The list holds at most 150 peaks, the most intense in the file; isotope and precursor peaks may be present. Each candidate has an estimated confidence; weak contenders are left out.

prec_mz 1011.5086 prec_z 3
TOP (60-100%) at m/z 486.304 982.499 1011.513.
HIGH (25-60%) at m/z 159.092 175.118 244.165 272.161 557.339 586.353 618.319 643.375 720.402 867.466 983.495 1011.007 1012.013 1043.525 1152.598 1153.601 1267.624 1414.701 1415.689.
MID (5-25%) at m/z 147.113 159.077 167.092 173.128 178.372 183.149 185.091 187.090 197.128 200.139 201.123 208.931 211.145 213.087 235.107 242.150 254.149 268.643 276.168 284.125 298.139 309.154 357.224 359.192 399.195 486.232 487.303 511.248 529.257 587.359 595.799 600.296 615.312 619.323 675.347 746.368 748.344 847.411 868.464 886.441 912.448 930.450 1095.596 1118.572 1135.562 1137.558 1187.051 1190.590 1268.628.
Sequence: [Carbamidomethyl]-TLSSTAQTTIEIDSLFDGIDFYAPITR (prob. 0.85)
Error: +0.4 ppm; Backbone bonds with an ion: 18 of 26; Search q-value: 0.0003; From protein: Heat shock 70 kDa protein 3 (HSP70-3, O65719); Protein positions: 279-305; Organism: Arabidopsis thaliana; Observed mass: 3031.504 Da; Stretches of unproven order: S4-A6, T9-E11, I12-L15, P24-I25
Peak annotations:
159.077  b1
173.128  internal LS-CO
175.118  y1
183.149  internal PI-CO
201.123  internal LS
211.145  internal PI
235.107  internal YA
244.165  a2
254.149  b2-H2O
272.161  b2
276.168  y2
359.192  b3
486.304  y4
487.303  y4 isotope
529.257  b5-H2O
557.339  y5
600.296  b6-H2O
618.319  b6
619.323  b6 isotope
720.402  y6
746.368  b7
847.411  b8
867.466  y7
868.464  y7 isotope
930.450  b9-H2O
982.499  y8
983.495  y8 isotope
1011.513  p³⁺
1043.525  b10-H2O
1095.596  y9
1135.562  y10-NH3
1152.598  y10
1153.601  y10 isotope
1190.590  b11
1267.624  y11
1268.628  y11 isotope
1414.701  y12

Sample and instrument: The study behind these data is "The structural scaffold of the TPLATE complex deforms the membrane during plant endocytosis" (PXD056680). The sample is from Arabidopsis thaliana. Protein digestion was performed with trypsin.